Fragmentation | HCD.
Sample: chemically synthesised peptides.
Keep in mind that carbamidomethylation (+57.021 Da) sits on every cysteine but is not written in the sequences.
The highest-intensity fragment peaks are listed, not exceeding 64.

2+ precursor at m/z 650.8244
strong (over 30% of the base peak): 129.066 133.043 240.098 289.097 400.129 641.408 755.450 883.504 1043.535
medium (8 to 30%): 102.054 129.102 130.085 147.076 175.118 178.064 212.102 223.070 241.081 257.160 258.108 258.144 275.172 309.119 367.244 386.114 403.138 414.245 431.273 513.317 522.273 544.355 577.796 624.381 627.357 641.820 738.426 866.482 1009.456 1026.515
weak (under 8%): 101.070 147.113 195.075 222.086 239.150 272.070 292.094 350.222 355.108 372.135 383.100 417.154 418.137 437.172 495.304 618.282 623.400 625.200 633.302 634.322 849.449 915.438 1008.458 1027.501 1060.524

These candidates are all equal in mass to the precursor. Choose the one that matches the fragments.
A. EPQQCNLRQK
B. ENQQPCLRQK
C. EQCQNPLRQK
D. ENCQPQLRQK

Which one? C, EQCQNPLRQK. Matched b and y ions: 4 for A, 4 for B, 11 for C and 4 for D.

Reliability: very strong, 99%
Peak labels: {"641.408": "y5+", "755.450": "y6+", "1043.535": "y8+", "240.098": "b2-H2O+", "400.129": "b3-H2O+", "133.043": "C(cam) immonium", "289.097": "internal-QC", "883.504": "y7+", "624.381": "y5-NH3+", "431.273": "y3+", "1026.515": "y8-NH3+", "129.102": "y1-H2O+", "258.108": "b2+", "866.482": "y7-NH3+", "367.244": "internal-PLR", "738.426": "y6-NH3+", "258.144": "y2-NH3+", "522.273": "y8++", "241.081": "b2-NH3+", "403.138": "internal-CQN", "102.054": "a1+", "212.102": "internal-NP", "641.820": "precursor-H2O++", "257.160": "y2-H2O+", "1009.456": "b8-NH3+", "414.245": "y3-NH3+", "544.355": "y4+", "130.085": "y1-NH3+", "275.172": "y2+", "417.154": "internal-QCQ", "147.113": "y1+", "418.137": "b3+", "101.070": "Q immonium", "495.304": "internal-PLRQ", "1008.458": "b8-H2O+"}